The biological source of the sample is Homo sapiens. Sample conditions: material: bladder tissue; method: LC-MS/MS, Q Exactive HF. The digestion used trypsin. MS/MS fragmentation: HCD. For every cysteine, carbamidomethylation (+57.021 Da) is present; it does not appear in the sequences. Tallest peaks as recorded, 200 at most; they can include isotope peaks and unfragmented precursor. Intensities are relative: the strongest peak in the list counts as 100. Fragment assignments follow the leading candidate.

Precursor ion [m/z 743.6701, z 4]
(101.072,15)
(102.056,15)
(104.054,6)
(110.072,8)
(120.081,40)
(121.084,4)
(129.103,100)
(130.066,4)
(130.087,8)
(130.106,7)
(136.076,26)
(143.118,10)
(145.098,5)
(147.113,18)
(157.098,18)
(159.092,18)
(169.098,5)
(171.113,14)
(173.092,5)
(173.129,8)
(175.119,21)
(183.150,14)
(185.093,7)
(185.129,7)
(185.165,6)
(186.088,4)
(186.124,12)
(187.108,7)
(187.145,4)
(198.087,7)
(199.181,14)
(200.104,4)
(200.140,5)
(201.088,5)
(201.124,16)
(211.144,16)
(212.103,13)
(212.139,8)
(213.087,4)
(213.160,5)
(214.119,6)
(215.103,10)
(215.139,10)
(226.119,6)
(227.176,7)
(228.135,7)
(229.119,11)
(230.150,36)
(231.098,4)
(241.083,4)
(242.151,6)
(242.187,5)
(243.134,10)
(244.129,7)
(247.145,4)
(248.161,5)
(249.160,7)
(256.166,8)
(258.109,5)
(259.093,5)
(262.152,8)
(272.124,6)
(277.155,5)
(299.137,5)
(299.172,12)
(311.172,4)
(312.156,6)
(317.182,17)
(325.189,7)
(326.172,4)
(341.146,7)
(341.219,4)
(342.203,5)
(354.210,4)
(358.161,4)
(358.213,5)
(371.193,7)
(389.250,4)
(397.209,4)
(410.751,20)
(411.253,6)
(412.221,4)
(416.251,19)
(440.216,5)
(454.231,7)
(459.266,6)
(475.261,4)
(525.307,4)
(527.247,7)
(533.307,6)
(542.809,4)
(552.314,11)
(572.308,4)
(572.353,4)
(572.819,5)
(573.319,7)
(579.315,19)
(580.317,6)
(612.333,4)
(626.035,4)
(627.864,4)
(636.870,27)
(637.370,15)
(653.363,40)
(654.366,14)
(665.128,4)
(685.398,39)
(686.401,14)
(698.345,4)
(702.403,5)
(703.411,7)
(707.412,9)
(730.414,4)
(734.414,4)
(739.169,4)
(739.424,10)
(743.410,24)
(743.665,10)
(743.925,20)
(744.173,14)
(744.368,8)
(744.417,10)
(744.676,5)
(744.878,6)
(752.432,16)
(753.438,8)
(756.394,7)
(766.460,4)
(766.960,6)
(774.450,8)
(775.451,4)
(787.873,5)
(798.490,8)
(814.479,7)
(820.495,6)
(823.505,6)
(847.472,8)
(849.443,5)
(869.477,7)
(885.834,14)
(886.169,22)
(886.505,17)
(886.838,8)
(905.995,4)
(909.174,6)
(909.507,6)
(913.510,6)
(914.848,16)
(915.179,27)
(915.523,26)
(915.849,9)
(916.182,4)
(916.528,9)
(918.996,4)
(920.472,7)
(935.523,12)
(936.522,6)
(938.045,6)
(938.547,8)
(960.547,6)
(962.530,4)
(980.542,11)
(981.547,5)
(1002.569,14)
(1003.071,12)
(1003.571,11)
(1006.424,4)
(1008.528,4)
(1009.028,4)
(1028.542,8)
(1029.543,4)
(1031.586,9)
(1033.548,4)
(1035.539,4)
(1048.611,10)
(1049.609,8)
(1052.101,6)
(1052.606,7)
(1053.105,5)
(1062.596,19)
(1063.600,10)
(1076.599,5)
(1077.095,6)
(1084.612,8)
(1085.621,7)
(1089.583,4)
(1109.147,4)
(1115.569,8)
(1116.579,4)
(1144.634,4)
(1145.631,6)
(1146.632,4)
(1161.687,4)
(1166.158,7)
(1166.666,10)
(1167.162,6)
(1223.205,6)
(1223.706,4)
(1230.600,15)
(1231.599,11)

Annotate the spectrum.
Imm-E = 102.056, y1-H2O = 129.103, y1-NH3 = 130.087, y1-H2O isotope = 130.106, Imm-Y = 136.076, y1 = 147.113, b2-H2O = 212.139, b2 = 230.150, y2 = 248.161, internal SPN = 299.137, b3-H2O = 299.172, b3 = 317.182, internal PNL = 325.189, internal LDL = 342.203, y6^2 = 354.210, b4-NH3 = 397.209, y7^2 = 410.751, y7^2 isotope = 411.253, internal SPNL = 412.221, y4 = 416.251, internal PNLD = 440.216, y5 = 579.315, y5 isotope = 580.317, y6 = 707.412, precursor-H2O^4 = 739.169, precursor-H2O^4 isotope = 739.424, b7 = 756.394, y13^2 = 766.460, y13^2 isotope = 766.960, y7 = 820.495, b8 = 869.477, y23^3 = 885.834, y23^3 isotope = 886.169, y23^3 2nd isotope = 886.505, y23^3 3rd isotope = 886.838, b16^2 = 905.995, y24^3 = 914.848, y24^3 isotope = 915.179, y8 = 935.523, y8 isotope = 936.522, y16^2 = 938.045, y16^2 isotope = 938.547, b17^2 = 962.530, y17^2 = 1002.569, y17^2 isotope = 1003.071, y17^2 2nd isotope = 1003.571, y9-NH3 = 1031.586, y9 = 1048.611, y9 isotope = 1049.609, y18^2 = 1052.101, y18^2 isotope = 1052.606, y18^2 2nd isotope = 1053.105, b19^2 = 1076.599, b19^2 isotope = 1077.095, y10 = 1161.687, y20^2 = 1166.158, y20^2 isotope = 1166.666, y20^2 2nd isotope = 1167.162

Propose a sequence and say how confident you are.
1) TKSPNLDLVETEIKELILDIKYPATK (confident, 99%)

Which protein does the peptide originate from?
Rab3 GTPase-activating protein non-catalytic subunit (RAB3GAP2, Q9H2M9), residues 566 to 591.

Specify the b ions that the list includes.
b2, b3, b7, b8, b16, b17 and b19.

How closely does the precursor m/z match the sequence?
m/z (calc) = 743.6705; error = -0.5 ppm.

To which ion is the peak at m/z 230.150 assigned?
The peak at m/z 230.150 is assigned to b2, which represents the first 2 residues (TK), charge 1+.